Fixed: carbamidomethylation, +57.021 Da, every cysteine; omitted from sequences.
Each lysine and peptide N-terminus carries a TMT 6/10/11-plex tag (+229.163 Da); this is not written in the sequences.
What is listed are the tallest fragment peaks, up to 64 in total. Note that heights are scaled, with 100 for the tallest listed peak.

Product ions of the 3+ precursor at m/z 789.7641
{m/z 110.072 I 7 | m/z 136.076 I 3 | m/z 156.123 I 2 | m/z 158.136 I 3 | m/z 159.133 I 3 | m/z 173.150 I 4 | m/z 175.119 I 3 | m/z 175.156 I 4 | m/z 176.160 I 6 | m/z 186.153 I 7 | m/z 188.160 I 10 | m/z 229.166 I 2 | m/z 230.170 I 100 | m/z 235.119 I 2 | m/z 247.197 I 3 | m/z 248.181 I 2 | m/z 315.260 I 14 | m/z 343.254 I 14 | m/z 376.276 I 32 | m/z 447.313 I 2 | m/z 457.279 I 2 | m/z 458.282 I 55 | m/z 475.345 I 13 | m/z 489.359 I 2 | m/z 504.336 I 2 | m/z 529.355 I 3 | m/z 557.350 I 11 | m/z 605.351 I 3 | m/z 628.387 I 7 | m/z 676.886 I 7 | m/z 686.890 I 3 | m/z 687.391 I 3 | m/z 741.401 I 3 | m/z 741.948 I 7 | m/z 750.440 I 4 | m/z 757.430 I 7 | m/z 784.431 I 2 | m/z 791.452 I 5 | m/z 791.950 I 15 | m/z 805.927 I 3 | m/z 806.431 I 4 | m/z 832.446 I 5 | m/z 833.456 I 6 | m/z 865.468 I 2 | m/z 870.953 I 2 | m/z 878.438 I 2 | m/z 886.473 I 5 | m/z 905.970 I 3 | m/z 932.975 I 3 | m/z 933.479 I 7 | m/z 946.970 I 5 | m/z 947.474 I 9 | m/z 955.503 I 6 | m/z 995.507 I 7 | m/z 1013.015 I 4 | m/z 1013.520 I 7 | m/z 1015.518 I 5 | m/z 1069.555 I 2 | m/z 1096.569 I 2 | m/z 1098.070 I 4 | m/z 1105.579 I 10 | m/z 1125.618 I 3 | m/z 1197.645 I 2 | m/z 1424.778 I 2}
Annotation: 376.276 [y1], 475.345 [y2], 832.446 [y5], 995.507 [y6], 676.886 [y7 2+], 741.401 [y8 2+], 805.927 [y9 2+], 905.970 [y11 2+], 955.503 [y12 2+], 1013.015 [y13 2+], 343.254 [b1], 458.282 [b2], 557.350 [b3], 628.387 [b4], 757.430 [b5], 886.473 [b6], 1015.518 [b7], 686.890 [b8 2+], 946.970 [b12 2+], 315.260 [a1], 529.355 [a3], 136.076 [immonium Y], 230.170 [whole tag], 687.391 [b8 2+ 13C], 806.431 [y9 2+ 13C], 947.474 [b12 2+ 13C], 1013.520 [y13 2+ 13C]
Top candidate: IDVAEEEKYD[-18.0106]MEVK (0.80); else IDVAEEEKYDME[-18.0106]VK (0.10)
The site of the modification is ambiguous.
Organism: Mus musculus
Observed mass: 2366.270 Da

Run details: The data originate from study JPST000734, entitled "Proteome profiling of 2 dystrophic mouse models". Sample from Mus musculus. Conditions of this sample: strain: C57BL/6 background; material: tibialis anterior muscle; health: mixed: healthy and Duchenne muscular dystrophy models; time: 16 weeks of age; multiplexed genotypes: wild type, mdx, mdx52 (3 mice each); fraction: IEF fraction 36. Protein cleavage by trypsin. Peptides were fragmented with HCD and the spectra were recorded on Q Exactive.